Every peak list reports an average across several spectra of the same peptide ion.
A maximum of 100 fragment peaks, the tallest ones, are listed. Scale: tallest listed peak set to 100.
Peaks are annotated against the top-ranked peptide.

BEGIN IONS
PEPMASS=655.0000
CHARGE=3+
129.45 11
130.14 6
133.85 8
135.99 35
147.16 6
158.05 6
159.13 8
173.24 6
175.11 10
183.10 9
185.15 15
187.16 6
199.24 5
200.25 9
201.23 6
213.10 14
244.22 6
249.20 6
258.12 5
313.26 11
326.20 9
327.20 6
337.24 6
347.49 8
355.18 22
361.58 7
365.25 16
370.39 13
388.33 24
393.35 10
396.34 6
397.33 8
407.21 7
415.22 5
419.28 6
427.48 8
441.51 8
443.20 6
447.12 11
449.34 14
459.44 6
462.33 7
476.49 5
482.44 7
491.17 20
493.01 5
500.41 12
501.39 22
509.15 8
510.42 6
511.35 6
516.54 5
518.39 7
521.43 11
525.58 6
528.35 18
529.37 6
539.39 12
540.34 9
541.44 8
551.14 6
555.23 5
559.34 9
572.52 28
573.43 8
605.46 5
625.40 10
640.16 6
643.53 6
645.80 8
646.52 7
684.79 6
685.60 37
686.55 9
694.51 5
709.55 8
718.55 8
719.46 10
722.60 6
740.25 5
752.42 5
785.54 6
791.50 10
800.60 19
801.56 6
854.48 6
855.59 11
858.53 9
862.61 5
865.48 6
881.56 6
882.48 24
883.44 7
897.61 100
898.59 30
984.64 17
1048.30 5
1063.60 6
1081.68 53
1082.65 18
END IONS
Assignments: {"175.11": "y1 +R", "388.33": "y4 +GVG", "501.39": "y5 +L", "572.52": "y6 +A", "685.60": "y7 +L", "800.60": "y8 +D", "897.61": "y9 +P", "449.34": "y9^2", "984.64": "y10 +S", "493.01": "y10^2", "1081.68": "y11 +P", "718.55": "y14^2 +PPC[Carbamidomethyl]", "365.25": "b3 +LNH", "183.10": "b3^2", "528.35": "b4 +Y", "625.40": "b5 +P", "722.60": "b6 +P", "882.48": "b7 +C[Carbamidomethyl]", "370.39": "y4-H2O", "511.35": "b4-NH3", "865.48": "b7-NH3", "200.25": "a2", "337.24": "a3", "313.26": "y3-H2O or b5^2", "135.99": "immonium Y", "529.37": "b4 iso1", "573.43": "y6 iso1", "686.55": "y7 iso1", "801.56": "y8 iso1", "883.44": "b7 iso1", "898.59": "y9 iso1", "1082.65": "y11 iso1"}
Best match: LNHYPPC[Carbamidomethyl]PSPDLALGVGR (high, 99%)
Modified residues: carbamidomethylation on C7
Chemical formula: C87H135N25O25S
Matched intensity: 53%
Residues the ladder does not order: L1-H3, G15-G17

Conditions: Sample species: Zea mays. Ion dissociation was performed by HCD. Expect fragment mass errors of up to 0.5 m/z.